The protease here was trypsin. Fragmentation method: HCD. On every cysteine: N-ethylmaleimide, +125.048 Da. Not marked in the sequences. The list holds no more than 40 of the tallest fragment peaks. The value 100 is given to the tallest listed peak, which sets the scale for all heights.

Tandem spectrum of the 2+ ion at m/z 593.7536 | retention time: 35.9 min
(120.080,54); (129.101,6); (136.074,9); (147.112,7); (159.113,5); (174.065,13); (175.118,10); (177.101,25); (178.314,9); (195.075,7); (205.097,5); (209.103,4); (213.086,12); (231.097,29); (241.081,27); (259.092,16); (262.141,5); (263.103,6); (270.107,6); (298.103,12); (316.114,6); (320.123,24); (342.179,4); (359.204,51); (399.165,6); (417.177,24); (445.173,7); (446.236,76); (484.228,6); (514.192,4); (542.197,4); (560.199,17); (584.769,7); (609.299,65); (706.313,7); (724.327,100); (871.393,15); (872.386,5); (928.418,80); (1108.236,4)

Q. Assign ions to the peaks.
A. [(175.12, "y1"), (359.20, "y3"), (446.24, "y4"), (609.30, "y5"), (724.33, "y6"), (871.39, "y7"), (928.42, "y8"), (259.09, "b2"), (316.11, "b3"), (342.18, "y3-NH3"), (706.31, "y6-H2O"), (241.08, "b2-H2O"), (298.10, "b3-H2O"), (445.17, "b4-H2O"), (560.20, "b5-H2O"), (231.10, "a2"), (177.10, "internal GF-CO"), (205.10, "internal GF"), (263.10, "internal FD"), (320.12, "internal GFD"), (120.08, "immonium F"), (136.07, "immonium Y")]

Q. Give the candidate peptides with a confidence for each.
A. EEGFDYSPSR
Reliability: secure, 99%